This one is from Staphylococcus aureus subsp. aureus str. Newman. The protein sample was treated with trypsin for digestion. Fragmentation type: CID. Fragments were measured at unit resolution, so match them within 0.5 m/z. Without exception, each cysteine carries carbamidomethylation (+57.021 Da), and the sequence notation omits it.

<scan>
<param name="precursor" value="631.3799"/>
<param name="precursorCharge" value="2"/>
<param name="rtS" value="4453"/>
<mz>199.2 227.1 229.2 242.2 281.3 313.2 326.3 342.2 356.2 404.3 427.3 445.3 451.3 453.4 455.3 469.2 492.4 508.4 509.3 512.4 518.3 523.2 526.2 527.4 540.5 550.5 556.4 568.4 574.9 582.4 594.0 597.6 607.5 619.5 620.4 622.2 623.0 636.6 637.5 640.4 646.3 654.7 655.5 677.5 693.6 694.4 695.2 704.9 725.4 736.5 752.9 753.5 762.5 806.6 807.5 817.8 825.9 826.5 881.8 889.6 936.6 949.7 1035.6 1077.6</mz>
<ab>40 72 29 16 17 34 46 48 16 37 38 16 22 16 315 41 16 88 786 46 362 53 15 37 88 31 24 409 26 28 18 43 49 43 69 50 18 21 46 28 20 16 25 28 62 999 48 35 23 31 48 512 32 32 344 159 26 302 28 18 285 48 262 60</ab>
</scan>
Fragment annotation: 313.2: y(2) +QR[+10.0083] | 509.3: y(4) +PV | 637.5: y(5) +Q | 694.4: y(6) +G | 807.5: y(7) +I | 404.3: y(7)(2+) | 936.6: y(8) +E | 1035.6: y(9) +V | 518.3: y(9)(2+) | 574.9: y(10)(2+) +I | 227.1: b(2) +II | 326.3: b(3) +V | 455.3: b(4) +E | 568.4: b(5) +I | 753.5: b(7) +GQ | 949.7: b(9) +PV | 1077.6: b(10) +Q | 492.4: y(4)-17 | 620.4: y(5)-17 | 677.5: y(6)-17 | 550.5: b(5)-18 | 607.5: b(6)-18 | 736.5: b(7)-17 | 199.2: a(2) | 427.3: a(4) | 540.5: a(5)
Ranked matches:
1) IIVEIGQPVQR[+10.0083]: confident
Formula: C50[13C]6H98N12[15N]4O16
Theoretical neutral mass: 1260.7429 Da
Explained intensity: 76%
Precursor neutral mass: 1260.745 Da
Stretches of unproven order: P8-V9